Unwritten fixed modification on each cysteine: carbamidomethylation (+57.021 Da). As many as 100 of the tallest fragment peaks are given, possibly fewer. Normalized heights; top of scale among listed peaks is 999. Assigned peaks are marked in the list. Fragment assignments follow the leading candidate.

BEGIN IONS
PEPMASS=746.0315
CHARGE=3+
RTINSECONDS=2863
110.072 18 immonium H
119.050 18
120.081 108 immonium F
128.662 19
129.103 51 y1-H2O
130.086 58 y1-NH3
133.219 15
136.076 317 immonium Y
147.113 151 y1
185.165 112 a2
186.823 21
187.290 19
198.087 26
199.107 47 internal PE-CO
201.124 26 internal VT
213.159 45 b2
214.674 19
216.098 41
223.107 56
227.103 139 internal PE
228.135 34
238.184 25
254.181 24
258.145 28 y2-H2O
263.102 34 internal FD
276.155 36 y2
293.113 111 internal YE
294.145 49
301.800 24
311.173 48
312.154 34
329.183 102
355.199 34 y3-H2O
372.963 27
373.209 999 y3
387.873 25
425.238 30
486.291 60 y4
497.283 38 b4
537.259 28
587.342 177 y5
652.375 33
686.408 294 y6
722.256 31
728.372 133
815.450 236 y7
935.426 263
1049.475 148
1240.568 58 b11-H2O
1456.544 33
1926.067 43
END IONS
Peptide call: VIFHPEGEFDSYEVTIPEK (confident, 99%)
Precursor mass error: -0.4 ppm; Share of listed intensity explained: 70%; Bonds covered: 9 of 18

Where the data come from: The sample was taken from Homo sapiens. Acquired with HCD fragmentation.